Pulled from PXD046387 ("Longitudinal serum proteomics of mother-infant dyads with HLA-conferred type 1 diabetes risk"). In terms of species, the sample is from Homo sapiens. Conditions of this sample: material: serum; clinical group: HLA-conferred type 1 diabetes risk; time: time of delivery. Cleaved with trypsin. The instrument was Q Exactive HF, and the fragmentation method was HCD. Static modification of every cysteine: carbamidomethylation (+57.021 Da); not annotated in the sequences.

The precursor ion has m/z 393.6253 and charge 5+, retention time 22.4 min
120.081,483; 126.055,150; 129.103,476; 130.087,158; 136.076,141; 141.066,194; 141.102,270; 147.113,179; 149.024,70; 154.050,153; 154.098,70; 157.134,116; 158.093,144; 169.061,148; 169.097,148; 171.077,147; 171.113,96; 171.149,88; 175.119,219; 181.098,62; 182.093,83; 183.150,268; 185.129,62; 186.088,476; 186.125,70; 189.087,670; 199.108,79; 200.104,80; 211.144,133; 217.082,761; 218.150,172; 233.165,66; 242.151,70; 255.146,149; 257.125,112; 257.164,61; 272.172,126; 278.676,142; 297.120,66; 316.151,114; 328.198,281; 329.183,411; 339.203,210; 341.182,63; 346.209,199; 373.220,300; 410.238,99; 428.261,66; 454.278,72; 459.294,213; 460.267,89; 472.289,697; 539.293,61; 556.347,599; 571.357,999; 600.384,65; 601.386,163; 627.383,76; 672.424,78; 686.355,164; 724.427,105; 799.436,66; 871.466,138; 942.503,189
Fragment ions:
y1 147.113
y2 218.150
y3 346.209
y4 459.294
y5 556.347
y5^2+ 278.676
y6 627.383
b2 186.088
b3 257.125
b6 539.293
y1-18 129.103
y1-17 130.087
y3-18 328.198
y3-17 329.183
b2-17 169.061
b4-17 297.120
a2 158.093
int(PIQ) 339.203
int(PKD) 341.182
int(APIQ) 410.238
int(PKDPTF) 686.355
F immonium 120.081
Candidates, best first:
#1 ANAGKPKDPTFIPAPIQAK	high
Mods: none; Molecular formula: C90H146N24O25; Calculated monoisotopic mass: 1963.0891 Da; Error: +0.5 ppm; Bond coverage: 9 of 18; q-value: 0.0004; From protein: Angiotensinogen (AGT, P01019); Protein positions: 48-66; Species: Homo sapiens; Stretches of unproven order: A1-N2, G4-P6, K7-P13